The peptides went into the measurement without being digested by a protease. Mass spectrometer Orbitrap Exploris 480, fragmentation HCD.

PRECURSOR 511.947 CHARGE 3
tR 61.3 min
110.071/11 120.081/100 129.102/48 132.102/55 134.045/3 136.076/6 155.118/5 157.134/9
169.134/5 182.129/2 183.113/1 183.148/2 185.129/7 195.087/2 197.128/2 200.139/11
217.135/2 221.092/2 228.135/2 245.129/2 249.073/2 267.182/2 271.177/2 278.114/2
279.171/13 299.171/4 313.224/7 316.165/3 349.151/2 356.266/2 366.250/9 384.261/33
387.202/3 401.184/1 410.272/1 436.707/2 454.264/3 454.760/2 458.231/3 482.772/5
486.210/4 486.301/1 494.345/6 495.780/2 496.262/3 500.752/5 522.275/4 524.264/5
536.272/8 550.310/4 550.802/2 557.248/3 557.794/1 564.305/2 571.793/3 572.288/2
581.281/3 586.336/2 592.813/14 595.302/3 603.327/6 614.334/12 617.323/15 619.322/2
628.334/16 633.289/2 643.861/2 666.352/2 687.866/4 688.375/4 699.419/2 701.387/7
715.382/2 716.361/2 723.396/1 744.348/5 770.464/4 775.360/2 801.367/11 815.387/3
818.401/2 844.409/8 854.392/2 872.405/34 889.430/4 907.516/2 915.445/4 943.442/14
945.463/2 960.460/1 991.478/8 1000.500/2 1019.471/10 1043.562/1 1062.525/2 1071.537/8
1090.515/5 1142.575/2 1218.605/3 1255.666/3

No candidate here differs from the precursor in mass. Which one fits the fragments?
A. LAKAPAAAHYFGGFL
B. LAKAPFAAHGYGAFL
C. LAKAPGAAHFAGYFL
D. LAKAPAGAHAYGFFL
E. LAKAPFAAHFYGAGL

B, that is, LAKAPFAAHGYGAFL. How many b and y ions match? 7 for A, 14 for B, 8 for C, 7 for D and 8 for E.

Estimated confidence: high, 99%
Peak annotations: 132.10: y1 +L, 279.17: y2 +F, 185.13: b2 +LA, 313.22: b3 +K, 384.26: b4 +A, 699.42: b7 +PFA, 770.46: b8 +A, 907.52: b9 +H, 454.26: b9^2+, 482.77: b10^2+ +G, 564.31: b11^2+ +Y, 592.81: b12^2+ +G, 1255.67: b13 +A, 628.33: b13^2+, 366.25: b4-H2O, 619.32: b13-H2O^2+, 157.13: a2, 356.27: a4, 195.09: int(HG), 200.14: int(AK), 217.14: int(PF-CO), 221.09: int(GY), 245.13: int(PF), 271.18: int(AKA), 278.11: int(GYG), 316.17: int(APF), 349.15: int(GYGA), 387.20: int(APFA), 524.26: int(PFAAH), 581.28: int(PFAAHG), 110.07: H immonium, 120.08: F immonium, 136.08: Y immonium